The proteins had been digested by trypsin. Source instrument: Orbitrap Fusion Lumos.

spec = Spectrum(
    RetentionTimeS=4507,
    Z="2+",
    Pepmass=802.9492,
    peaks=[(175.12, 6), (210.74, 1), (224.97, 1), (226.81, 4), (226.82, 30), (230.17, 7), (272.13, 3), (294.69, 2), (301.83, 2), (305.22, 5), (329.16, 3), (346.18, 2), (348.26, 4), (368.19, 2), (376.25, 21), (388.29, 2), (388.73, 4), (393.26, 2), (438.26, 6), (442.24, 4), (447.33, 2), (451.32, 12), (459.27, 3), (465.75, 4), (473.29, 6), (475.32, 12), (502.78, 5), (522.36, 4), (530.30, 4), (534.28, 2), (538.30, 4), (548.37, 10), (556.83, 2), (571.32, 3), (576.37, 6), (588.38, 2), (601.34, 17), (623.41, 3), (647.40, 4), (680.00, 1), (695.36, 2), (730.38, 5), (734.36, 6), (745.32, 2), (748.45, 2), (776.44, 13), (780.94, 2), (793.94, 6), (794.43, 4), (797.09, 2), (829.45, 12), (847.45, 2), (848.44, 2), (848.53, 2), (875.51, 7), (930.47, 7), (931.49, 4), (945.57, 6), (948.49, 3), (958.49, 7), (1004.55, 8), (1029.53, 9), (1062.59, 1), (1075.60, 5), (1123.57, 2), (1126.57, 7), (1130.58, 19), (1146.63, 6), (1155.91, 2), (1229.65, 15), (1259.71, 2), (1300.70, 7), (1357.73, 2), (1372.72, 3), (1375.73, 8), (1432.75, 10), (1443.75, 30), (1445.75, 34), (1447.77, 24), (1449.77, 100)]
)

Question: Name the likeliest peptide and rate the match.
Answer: {"(+304.21)-AVTAEVEAALGNR": "99%"}

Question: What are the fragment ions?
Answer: 376.25: b1; 1130.58: y11; 601.34: y6; 1229.65: y12; 776.44: b5; 475.32: b2; 829.45: y8; 548.37: a3; 1029.53: y10; 1004.55: b7; 958.49: y9; 875.51: b6; 576.37: b3; 175.12: y1; 793.94: p-H2O^2; 1146.63: b9; 305.22: tag ion; 1075.60: b8; 730.38: y7; 794.43: p-NH3^2; 348.26: a1; 647.40: b4; 442.24: y4-NH3; 530.30: y5; 329.16: y3-NH3; 459.27: y4; 272.13: y2-NH3; 447.33: a2; 1259.71: b10; 748.45: a5; 346.18: y3

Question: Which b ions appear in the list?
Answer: b1, b2, b3, b4, b5, b6, b7, b8, b9 and b10.

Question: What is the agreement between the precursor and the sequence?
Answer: The deviation from the calculated m/z of 802.9500 is -1.0 ppm.

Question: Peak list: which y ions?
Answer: y1, y3, y4, y5, y6, y7, y8, y9, y10, y11 and y12.

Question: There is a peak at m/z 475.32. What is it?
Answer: m/z 475.32 is due to b2, that is, the first 2 residues (AV), charge 1+.